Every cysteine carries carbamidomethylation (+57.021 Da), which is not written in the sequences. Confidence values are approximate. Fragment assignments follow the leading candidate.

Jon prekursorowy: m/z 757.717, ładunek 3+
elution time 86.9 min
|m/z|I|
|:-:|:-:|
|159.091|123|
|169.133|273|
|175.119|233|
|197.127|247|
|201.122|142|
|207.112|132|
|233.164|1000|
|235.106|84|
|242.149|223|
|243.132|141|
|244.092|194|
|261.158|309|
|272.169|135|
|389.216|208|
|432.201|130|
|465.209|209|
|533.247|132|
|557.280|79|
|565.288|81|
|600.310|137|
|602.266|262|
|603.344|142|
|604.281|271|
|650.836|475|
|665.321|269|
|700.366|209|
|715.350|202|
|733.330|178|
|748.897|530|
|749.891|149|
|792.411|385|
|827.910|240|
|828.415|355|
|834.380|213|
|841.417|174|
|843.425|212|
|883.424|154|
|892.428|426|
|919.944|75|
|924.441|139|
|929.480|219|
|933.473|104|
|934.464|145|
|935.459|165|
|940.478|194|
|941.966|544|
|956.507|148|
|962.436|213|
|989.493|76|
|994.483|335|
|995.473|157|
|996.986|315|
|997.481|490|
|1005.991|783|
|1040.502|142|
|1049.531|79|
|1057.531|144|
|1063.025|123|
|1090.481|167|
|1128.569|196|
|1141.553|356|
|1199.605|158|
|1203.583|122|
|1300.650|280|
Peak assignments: 175.119 -> y1, 272.169 -> y2, 432.201 -> y3, 533.247 -> y4, 604.281 -> y5, 733.330 -> y6, 834.380 -> y7, 962.436 -> y8, 1090.481 -> y9, 1203.583 -> y10
Peptide: (-17.03)-QGALIASAM(+15.99)ILIQQTEATCPR, probability 0.90
Elemental formula: C96H163N27O32S2
Share of listed intensity explained: 12%
Backbone bonds with an ion: 10 of 20
From protein: 26S proteasome non-ATPase regulatory subunit 1 (100114985, A0A7M7LUF2)
Residues: 703-723
Taxon: Nasonia vitripennis
Observed mass: 2270.129 Da
Order taken from the database: Q1-L11

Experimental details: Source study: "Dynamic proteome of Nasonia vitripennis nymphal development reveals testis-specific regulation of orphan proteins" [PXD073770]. Species of origin: Nasonia vitripennis. For digestion, trypsin was used. The mass spectrometer used for acquisition was Q Exactive HF.